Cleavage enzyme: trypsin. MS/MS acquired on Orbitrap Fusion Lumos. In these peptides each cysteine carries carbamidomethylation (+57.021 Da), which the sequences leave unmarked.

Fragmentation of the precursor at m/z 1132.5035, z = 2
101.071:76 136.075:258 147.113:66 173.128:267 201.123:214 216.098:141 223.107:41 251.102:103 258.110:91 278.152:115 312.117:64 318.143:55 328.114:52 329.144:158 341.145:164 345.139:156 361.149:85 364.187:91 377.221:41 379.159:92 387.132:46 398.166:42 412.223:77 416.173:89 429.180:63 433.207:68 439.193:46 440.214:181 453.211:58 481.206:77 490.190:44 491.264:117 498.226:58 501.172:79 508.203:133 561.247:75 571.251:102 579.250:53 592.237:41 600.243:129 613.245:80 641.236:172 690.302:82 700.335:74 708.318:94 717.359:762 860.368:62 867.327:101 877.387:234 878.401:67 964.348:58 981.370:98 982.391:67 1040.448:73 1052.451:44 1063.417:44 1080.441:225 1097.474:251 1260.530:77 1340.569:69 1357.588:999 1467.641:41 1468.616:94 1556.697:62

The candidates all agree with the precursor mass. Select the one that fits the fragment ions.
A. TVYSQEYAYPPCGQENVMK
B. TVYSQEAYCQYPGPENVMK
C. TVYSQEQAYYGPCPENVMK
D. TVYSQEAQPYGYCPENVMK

Choice D, TVYSQEAQPYGYCPENVMK. Matched b and y ions by option: 8 for A, 9 for B, 11 for C and 14 for D.

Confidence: firm, 99%
Explained peaks:
m/z 101.07: imm Q
m/z 136.08: imm Y
m/z 147.11: y1
m/z 173.13: a2
m/z 201.12: b2
m/z 216.10: int. SQ
m/z 223.11: int. YS-CO
m/z 251.10: int. YS
m/z 258.11: int. QE
m/z 278.15: y2
m/z 318.14: int. PYG
m/z 329.14: int. QEA
m/z 341.15: int. PEN
m/z 345.14: int. SQE
m/z 361.15: int. YSQ-H2O
m/z 364.19: b3
m/z 377.22: y3
m/z 379.16: int. YSQ
m/z 387.13: int. CPE
m/z 416.17: int. SQEA
m/z 433.21: b4-H2O
m/z 440.21: int. PENV
m/z 481.21: int. PYGY
m/z 491.26: y4
m/z 501.17: int. CPEN
m/z 508.20: int. YSQE
m/z 571.25: int. PENVM
m/z 641.24: int. PYGYC
m/z 690.30: b6-H2O
m/z 700.34: y6-NH3
m/z 708.32: b6
m/z 717.36: y6
m/z 860.37: y7-NH3
m/z 877.39: y7
m/z 1040.45: y8
m/z 1080.44: y9-NH3
m/z 1097.47: y9
m/z 1260.53: y10
m/z 1340.57: y11-NH3
m/z 1357.59: y11
m/z 1467.64: y12-H2O
m/z 1468.62: y12-NH3
m/z 1556.70: y13